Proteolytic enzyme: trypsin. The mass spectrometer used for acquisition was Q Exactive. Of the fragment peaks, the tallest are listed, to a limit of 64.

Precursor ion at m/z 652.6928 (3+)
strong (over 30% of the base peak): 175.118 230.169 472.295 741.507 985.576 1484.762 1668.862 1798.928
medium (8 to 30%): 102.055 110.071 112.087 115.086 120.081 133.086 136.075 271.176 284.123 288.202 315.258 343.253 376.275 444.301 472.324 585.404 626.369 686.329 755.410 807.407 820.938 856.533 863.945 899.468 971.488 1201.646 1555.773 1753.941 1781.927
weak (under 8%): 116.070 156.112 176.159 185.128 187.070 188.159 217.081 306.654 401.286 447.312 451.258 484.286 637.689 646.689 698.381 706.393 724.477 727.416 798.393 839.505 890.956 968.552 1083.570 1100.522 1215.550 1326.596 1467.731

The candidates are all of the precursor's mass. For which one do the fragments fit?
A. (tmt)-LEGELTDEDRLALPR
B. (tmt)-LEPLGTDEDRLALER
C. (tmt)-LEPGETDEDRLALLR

Choice C ((tmt)-LEPGETDEDRLALLR). Ion matches (b and y): 6 for A, 6 for B and 21 for C.

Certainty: 0.99
Matched peaks: 175.118 (y1) | 472.295 (b2) | 741.507 (y6) | 985.576 (y8) | 230.169 (whole tag) | 1668.862 (b13) | 856.533 (y7) | 102.055 (Imm-E) | 971.488 (b7) | 755.410 (b5) | 343.253 (b1) | 585.404 (y5) | 1781.927 (b14) | 1201.646 (y10) | 1555.773 (b12) | 315.258 (a1) | 1753.941 (a14) | 472.324 (y4) | 626.369 (b4) | 807.407 (y14++) | 444.301 (a2) | 686.329 (b10++) | 288.202 (y2) | 284.123 (internal-EPG) | 112.087 (Imm-R-NH3) | 271.176 (y2-NH3) | 724.477 (y6-NH3) | 839.505 (y7-NH3) | 968.552 (y8-NH3) | 1215.550 (b9) | 217.081 (internal-TD) | 727.416 (a5) | 646.689 (precursor-H2O+++) | 1083.570 (y9-NH3) | 484.286 (y8-H2O++) | 187.070 (internal-GE) | 1100.522 (b8) | 185.128 (internal-LA) | 401.286 (y3)